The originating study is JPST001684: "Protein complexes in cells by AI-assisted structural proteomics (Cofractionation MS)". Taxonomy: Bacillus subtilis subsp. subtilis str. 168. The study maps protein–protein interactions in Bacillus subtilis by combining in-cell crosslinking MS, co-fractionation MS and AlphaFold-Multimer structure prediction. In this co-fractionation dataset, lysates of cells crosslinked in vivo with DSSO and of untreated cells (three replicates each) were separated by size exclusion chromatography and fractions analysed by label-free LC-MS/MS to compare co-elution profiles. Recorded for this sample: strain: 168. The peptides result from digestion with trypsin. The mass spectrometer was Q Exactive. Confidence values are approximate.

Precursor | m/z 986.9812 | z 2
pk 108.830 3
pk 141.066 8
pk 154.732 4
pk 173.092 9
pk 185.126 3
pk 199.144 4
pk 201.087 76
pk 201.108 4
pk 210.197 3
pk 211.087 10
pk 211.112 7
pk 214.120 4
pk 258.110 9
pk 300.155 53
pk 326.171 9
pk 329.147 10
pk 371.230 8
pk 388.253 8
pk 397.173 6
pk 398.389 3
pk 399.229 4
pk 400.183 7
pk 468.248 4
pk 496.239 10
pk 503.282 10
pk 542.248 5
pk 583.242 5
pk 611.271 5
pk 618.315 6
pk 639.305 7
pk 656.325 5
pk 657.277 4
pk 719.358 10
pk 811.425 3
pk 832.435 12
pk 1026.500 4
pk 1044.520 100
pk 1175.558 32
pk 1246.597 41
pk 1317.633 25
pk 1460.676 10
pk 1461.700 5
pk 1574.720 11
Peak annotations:
y3 388.253
y4 503.282
y5 618.315
y6 719.358
y7 832.435
y9 1044.520
y10 1175.558
y11 1246.597
y12 1317.633
y13 1460.676
y14 1574.720
b2 201.087
b3 300.155
b4 399.229
b6 656.325
b10 1026.500
y3-17 371.230
b5-17 496.239
b6-17 639.305
a2 173.092
int VV 199.144
int VN 214.120
int NE[Methyl] 258.110
int PDL 326.171
int NE[Methyl]A 329.147
int NE[Methyl]AA 400.183
int PDLTD 542.248
int PDLTDD 657.277
Suggested sequence: GE[Methyl]VVNE[Methyl]AAMPDLTDDQLK
Confidence: strong, 90%
Formula: C83H137N21O32S; Error: +1.0 ppm; Intensity explained: 87%; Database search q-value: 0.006; Species: Bacillus subtilis; Measured neutral mass: 1971.948 Da; Order taken from the database: G1-E2, Q16-K18